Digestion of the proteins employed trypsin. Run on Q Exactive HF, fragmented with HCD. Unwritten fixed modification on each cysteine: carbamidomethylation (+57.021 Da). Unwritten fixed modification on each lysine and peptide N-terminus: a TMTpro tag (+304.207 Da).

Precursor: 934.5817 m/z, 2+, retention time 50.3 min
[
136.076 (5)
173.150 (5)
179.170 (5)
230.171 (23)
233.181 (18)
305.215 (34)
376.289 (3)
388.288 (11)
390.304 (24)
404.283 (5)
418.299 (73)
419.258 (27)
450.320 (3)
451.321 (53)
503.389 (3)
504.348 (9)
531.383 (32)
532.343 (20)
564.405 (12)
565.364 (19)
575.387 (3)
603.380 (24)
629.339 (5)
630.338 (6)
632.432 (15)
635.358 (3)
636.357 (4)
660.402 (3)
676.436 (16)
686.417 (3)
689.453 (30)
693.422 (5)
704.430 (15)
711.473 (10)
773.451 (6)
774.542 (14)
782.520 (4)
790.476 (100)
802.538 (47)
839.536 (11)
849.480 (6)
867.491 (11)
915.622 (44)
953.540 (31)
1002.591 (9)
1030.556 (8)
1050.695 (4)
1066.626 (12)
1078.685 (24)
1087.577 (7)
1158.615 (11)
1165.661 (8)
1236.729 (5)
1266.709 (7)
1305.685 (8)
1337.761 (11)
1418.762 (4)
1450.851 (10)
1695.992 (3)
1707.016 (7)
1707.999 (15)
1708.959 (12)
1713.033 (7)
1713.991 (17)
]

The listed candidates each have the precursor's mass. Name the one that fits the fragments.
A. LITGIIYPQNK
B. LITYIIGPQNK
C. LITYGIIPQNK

It's A: LITGIIYPQNK. Matched fragment ions of the b and y series: 15 for A, 11 for B and 11 for C.

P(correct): 0.99
Ion assignments: 451.321 is y1; 565.364 is y2; 693.422 is y3; 790.476 is y4; 953.540 is y5; 1066.626 is y6; 1236.729 is y8; 1450.851 is y10; 418.299 is b1; 531.383 is b2; 632.432 is b3; 689.453 is b4; 802.538 is b5; 915.622 is b6; 1078.685 is b7; 773.451 is y4-NH3; 390.304 is a1; 503.389 is a2; 774.542 is a5; 1050.695 is a7; 136.076 is Imm-Y; 305.215 is whole tag